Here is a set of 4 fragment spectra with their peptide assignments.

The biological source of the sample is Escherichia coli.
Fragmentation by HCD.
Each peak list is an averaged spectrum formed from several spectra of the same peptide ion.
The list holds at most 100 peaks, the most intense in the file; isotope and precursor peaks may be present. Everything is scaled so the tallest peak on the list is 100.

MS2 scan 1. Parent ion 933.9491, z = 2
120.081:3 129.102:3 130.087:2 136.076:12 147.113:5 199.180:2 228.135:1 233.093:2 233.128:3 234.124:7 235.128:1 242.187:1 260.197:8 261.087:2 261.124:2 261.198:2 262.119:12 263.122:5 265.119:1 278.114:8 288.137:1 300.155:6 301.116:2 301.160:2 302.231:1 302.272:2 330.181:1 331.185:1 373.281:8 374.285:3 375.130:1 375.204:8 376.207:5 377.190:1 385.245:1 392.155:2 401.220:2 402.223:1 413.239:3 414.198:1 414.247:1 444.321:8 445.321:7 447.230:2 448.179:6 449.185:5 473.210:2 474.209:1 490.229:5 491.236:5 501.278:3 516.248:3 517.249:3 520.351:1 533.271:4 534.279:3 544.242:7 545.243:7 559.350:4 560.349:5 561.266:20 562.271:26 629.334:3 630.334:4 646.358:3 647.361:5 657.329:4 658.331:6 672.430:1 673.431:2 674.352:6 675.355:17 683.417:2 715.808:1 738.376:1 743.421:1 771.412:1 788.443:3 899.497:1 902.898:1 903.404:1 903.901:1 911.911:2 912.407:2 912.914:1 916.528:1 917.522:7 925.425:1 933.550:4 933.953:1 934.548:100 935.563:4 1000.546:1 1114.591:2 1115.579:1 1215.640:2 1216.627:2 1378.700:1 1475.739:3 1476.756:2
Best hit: YNNPYTNTTDYFILK [near certain]
Explained peaks: 120.081 = Imm-F; 129.102 = y1-18; 130.087 = y1-17; 136.076 = Imm-Y; 147.113 = y1; 242.187 = y2-18; 260.197 = y2; 261.087 = b2-17; 261.198 = y2 M+1; 278.114 = b2; 373.281 = y3; 374.285 = y3 M+1; 375.130 = b3-17; 392.155 = b3; 520.351 = y4; 683.417 = y5; 738.376 = y12(2+); 899.497 = y7; 925.425 = p-17(2+); 933.953 = p(2+); 1000.546 = y8; 1114.591 = y9; 1115.579 = y9 M+1; 1215.640 = y10; 1216.627 = y10 M+1; 1378.700 = y11; 1475.739 = y12; 1476.756 = y12 M+1

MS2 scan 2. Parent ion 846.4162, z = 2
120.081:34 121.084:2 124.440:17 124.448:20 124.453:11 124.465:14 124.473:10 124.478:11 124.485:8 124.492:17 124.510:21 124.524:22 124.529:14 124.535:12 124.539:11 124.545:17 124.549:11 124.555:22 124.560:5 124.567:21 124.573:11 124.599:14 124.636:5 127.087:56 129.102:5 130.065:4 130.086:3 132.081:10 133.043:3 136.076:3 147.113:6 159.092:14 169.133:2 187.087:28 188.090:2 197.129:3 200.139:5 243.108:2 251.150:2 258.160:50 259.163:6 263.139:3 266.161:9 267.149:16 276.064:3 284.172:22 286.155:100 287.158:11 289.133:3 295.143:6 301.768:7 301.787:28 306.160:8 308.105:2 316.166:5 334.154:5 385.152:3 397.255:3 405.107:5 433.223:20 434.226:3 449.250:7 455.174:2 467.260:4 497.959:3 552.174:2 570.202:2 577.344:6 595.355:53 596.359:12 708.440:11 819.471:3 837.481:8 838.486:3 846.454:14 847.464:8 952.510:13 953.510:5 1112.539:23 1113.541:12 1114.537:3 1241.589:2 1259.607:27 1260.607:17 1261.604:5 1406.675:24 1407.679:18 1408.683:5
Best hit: VWFFC[+57.0215]DELPTLHK [near certain]
Explained peaks: 120.081 = Imm-F; 121.084 = Imm-F M+1; 129.102 = y1-18; 130.086 = y1-17; 133.043 = Imm-C(cam); 147.113 = y1; 159.092 = Imm-W; 251.150 = int LH; 258.160 = a2; 259.163 = a2 M+1; 266.161 = y2-18; 267.149 = int FF-28; 276.064 = int C[+57.0215]D; 284.172 = y2; 286.155 = b2; 287.158 = b2 M+1; 295.143 = int FF; 306.160 = int WF-28; 308.105 = int FC[+57.0215]; 334.154 = int WF; 397.255 = y3; 405.107 = int C[+57.0215]DE; 433.223 = b3; 434.226 = b3 M+1; 449.250 = int PTLH; 455.174 = int FFC[+57.0215]; 552.174 = int FC[+57.0215]DE; 570.202 = int FFC[+57.0215]D; 577.344 = y5-18; 595.355 = y5; 596.359 = y5 M+1; 708.440 = y6; 819.471 = y7-18; 837.481 = y7; 838.486 = y7 M+1; 952.510 = y8; 953.510 = y8 M+1; 1112.539 = y9; 1113.541 = y9 M+1; 1114.537 = y9 M+2; 1241.589 = y10-18; 1259.607 = y10; 1260.607 = y10 M+1; 1261.604 = y10 M+2; 1406.675 = y11; 1407.679 = y11 M+1; 1408.683 = y11 M+2

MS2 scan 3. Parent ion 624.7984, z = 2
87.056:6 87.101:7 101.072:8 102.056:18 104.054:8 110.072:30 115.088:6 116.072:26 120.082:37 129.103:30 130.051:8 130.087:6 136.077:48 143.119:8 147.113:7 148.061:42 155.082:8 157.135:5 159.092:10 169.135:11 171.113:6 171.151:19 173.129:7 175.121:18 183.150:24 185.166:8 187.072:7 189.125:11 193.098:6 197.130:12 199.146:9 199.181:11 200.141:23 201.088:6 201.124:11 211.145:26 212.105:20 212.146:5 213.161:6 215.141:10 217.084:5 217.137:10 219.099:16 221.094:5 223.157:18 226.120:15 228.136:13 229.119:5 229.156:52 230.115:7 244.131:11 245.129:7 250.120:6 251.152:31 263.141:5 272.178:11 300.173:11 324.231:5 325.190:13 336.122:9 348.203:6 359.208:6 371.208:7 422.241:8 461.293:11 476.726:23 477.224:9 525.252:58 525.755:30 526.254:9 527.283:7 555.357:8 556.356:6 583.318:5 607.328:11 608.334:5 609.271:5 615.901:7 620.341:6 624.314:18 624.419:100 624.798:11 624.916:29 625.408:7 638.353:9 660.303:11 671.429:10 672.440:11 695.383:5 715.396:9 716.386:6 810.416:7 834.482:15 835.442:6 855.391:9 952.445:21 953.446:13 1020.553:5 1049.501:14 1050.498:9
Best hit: WLAPNLGYDAE [very likely]
Explained peaks: 87.056 = Imm-N; 102.056 = Imm-E; 130.051 = y1-18; 136.077 = Imm-Y; 148.061 = y1; 159.092 = Imm-W; 201.088 = y2-18; 219.099 = y2; 272.178 = a2; 300.173 = b2; 371.208 = b3; 624.798 = p(2+); 695.383 = b6

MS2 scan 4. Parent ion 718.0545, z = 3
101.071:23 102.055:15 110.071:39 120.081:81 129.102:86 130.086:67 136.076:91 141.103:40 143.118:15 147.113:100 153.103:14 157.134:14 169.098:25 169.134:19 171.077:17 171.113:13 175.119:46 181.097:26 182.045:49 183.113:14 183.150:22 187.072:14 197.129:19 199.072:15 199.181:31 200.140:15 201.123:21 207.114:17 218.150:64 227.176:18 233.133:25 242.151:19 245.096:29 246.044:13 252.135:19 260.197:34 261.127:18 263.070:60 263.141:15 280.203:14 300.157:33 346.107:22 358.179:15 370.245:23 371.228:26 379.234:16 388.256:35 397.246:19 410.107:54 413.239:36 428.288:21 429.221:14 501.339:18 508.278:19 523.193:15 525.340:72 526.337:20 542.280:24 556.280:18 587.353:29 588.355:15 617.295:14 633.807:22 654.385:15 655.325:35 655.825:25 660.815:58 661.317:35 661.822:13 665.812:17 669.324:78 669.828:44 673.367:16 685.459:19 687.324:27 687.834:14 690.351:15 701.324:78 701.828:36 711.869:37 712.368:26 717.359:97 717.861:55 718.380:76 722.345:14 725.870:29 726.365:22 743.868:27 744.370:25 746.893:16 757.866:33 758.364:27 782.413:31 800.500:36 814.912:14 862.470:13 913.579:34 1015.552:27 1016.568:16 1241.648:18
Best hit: APM[+15.9949]ILALANPEPEILPPLAK with a potassium ion in place of a proton (+37.956 Da); the site is not settled [near certain]
Explained peaks: 102.055 = Imm-E; 129.102 = y1-18; 130.086 = y1-17; 141.103 = a2; 147.113 = y1; 169.098 = b2; 200.140 = y2-18; 201.123 = y2-17; 218.150 = y2; 252.135 = b3-64; 358.179 = int PM[+15.9949]I; 379.234 = int PPLA; 428.288 = y4; 429.221 = b4; 508.278 = y9(2+); 525.340 = y5; 526.337 = y5 M+1; 862.470 = y16(2+); 1015.552 = y9; 1016.568 = y9 M+1; 1241.648 = y11